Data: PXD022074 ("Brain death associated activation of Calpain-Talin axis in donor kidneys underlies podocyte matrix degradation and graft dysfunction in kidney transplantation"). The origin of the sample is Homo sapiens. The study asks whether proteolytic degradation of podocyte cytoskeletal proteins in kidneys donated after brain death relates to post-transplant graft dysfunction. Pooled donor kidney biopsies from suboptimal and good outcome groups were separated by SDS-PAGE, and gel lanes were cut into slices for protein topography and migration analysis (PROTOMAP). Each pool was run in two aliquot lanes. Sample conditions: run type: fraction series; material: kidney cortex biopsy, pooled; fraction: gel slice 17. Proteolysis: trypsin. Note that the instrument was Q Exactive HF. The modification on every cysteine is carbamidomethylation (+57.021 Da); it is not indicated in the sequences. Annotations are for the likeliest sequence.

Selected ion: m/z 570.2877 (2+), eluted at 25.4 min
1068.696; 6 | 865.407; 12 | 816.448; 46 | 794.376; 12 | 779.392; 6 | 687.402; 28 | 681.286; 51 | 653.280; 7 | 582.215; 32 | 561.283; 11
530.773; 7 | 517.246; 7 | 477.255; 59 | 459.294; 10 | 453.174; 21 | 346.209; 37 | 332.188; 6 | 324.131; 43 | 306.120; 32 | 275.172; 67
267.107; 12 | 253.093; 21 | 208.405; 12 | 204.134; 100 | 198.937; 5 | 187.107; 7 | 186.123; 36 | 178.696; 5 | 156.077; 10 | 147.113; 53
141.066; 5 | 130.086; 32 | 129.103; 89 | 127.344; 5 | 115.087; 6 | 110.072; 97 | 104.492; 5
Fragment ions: 147.11 y1+ +K, 204.13 y2+ +G, 275.17 y3+ +A, 346.21 y4+ +A, 459.29 y5+ +L, 687.40 y7+ +EV, 816.45 y8+ +E, 477.26 y9++ +H, 324.13 b3+ +AN[Deamidated]H, 453.17 b4+ +E, 582.22 b5+ +E, 681.29 b6+ +V, 794.38 b7+ +L, 865.41 b8+ +A, 129.10 y1-H2O+, 130.09 y1-NH3+, 186.12 y2-H2O+, 187.11 y2-NH3+, 306.12 b3-H2O+, 561.28 parent-H2O++, 253.09 int(N[Deamidated]H), 267.11 int(HE), 110.07 H immonium
Peptide candidates: {"AN[Deamidated]HEEVLAAGK": "98%"}
Mods: deamidation on N2 | Molecular formula: C48H78N14O18 | Monoisotopic mass: 1138.5619 Da | Intensity explained: 91% | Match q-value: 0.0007 | Measured neutral mass: 1138.561 Da